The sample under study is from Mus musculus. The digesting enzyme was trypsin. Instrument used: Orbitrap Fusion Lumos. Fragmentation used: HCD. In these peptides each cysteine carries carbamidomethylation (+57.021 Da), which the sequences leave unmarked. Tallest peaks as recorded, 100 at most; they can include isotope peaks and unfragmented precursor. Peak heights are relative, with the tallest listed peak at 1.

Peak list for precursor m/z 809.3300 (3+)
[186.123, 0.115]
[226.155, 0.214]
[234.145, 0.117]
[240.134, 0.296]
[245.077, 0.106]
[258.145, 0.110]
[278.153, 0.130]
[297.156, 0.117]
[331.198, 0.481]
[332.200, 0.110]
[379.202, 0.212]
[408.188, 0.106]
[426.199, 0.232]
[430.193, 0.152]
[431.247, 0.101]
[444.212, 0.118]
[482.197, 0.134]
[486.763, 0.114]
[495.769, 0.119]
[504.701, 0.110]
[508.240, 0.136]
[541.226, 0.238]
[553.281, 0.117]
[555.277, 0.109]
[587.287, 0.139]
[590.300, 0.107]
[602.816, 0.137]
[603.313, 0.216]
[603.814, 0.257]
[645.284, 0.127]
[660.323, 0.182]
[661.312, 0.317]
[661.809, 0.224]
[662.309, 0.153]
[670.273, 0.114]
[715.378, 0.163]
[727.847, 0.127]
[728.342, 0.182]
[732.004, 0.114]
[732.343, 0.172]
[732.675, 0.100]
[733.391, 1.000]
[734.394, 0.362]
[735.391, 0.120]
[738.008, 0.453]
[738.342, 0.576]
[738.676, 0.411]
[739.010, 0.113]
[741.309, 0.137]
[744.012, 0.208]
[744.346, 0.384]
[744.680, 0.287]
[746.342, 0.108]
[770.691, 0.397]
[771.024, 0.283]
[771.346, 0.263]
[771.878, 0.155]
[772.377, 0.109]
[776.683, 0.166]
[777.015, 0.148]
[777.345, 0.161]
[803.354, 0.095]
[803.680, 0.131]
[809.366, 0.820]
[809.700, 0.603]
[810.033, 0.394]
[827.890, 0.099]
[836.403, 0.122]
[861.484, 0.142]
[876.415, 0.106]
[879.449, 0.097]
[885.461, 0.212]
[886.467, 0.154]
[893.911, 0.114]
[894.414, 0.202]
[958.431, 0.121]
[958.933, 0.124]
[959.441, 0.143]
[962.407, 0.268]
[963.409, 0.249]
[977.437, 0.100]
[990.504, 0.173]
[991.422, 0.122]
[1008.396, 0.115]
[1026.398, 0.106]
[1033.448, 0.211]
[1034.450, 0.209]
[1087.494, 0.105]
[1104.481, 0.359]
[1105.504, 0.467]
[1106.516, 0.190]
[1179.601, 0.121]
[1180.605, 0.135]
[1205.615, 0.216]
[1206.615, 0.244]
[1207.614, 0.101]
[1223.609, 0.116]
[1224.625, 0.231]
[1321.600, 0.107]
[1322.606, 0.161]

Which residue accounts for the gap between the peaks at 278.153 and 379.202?
The match is threonine (T): gap 101.049, residue mass 101.048.

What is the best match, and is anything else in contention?
EGKEDEAS[Phospho]T[Phospho]DVDEKPKETMK
Probability: 0.98
Could also be: none close

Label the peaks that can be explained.
278.153: y2, 297.156: b3-H2O, 379.202: y3, 426.199: b4-H2O, 430.193: GKED internal, 431.247: y7^2+, 444.212: b4, 486.763: y8-H2O^2+, 495.769: y8^2+, 508.240: y4, 541.226: b5-H2O, 553.281: y9^2+, 587.287: PKETM internal, 602.816: y10^2+, 660.323: y11^2+, 670.273: b6-H2O, 715.378: y6-H2O, 733.391: y6, 734.394: y6 isotope, 735.391: y6 2nd isotope, 741.309: b7-H2O, 861.484: y7

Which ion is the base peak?
m/z 733.391 represents y6, namely the last 6 residues (PKETMK), charge 1+.

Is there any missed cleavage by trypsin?
The number of missed sites is 2: after K3 and K16.

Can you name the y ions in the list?
y2, y3, y4, y6, y7, y8, y9, y10 and y11.